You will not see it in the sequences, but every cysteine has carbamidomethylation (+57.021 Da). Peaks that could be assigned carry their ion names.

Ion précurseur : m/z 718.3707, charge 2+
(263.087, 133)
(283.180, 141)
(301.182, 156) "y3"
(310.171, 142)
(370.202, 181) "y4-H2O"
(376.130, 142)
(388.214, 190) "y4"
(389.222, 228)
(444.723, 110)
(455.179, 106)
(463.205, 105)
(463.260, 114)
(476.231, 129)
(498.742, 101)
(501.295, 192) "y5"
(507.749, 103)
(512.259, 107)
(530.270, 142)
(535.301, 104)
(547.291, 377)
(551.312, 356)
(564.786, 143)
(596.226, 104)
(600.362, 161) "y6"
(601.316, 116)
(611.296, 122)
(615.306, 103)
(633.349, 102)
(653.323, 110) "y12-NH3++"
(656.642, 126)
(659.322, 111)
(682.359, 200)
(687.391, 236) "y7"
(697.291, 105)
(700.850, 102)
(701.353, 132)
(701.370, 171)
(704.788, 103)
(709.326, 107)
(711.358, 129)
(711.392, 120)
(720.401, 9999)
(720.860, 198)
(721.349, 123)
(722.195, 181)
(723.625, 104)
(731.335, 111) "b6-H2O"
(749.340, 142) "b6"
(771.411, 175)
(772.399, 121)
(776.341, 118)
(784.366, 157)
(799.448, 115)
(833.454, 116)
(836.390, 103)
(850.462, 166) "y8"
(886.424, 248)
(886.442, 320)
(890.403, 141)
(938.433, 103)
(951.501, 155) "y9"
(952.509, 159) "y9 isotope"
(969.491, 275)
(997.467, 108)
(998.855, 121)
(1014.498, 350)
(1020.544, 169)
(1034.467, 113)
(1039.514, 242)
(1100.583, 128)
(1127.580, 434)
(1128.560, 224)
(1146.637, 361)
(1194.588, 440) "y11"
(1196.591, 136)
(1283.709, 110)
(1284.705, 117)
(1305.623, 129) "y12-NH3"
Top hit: LQNETYSVLSPGK
Estimated confidence: probable
Alternatives: none in contention
Mods: none
Chemical formula: C63H102N16O22
Calculated mass: 1434.7355 Da
Error: -6.0 ppm
Backbone bonds with an ion: 8 of 12
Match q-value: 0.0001
Stretches of unproven order: L1-Q2, N3-E4, P11-K13

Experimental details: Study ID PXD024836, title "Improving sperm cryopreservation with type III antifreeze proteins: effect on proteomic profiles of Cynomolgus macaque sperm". Experimental condition: organism: Macaca fascicularis; material: sperm. Enzyme used for proteolysis: trypsin. Data were collected on timsTOF Pro.